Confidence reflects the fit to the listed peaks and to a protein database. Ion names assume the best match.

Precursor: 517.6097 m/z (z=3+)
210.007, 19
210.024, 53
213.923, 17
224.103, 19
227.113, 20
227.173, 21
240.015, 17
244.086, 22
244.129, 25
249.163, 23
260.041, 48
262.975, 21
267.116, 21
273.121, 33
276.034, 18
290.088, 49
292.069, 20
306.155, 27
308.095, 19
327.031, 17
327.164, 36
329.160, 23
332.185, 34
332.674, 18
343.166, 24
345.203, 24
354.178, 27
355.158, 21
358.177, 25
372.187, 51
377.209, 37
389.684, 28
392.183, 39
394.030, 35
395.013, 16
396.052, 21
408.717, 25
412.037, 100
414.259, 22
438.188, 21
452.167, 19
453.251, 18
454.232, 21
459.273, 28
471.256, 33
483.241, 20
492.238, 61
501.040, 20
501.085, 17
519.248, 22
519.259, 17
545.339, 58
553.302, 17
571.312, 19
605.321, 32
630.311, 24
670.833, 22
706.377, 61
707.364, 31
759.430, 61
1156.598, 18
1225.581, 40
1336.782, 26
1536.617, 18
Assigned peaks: 377.209 y3 +TTR | 492.238 y4 +D | 605.321 y5 +I | 706.377 y6 +T | 273.121 b3 +QGS | 372.187 b4 +V | 471.256 b5 +V | 408.717 y7-H2O++ | 354.178 b4-H2O | 355.158 b4-NH3 | 453.251 b5-H2O | 454.232 b5-NH3 | 553.302 b6-NH3 | 1156.598 b11-H2O | 244.129 int GSV
Assignment: QGSVVVFQTIDTTR [99%]
Modifications: none | Elemental formula: C67H111N19O23 | Precursor mass error: -1.8 ppm | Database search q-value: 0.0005 | Protein match: Peroxisomal hydratase-dehydrogenase-epimerase (FOX2, Q02207) | Residues: 868-881

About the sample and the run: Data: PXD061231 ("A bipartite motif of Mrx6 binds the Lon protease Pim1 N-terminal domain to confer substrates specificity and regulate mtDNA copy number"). This one is from Saccharomyces cerevisiae. Conditions of this sample: material: mitochondria. Protein cleavage by trypsin. Acquisition was done on impact II. Where isotope peaks gave a fragment's charge, it was converted to its singly charged m/z.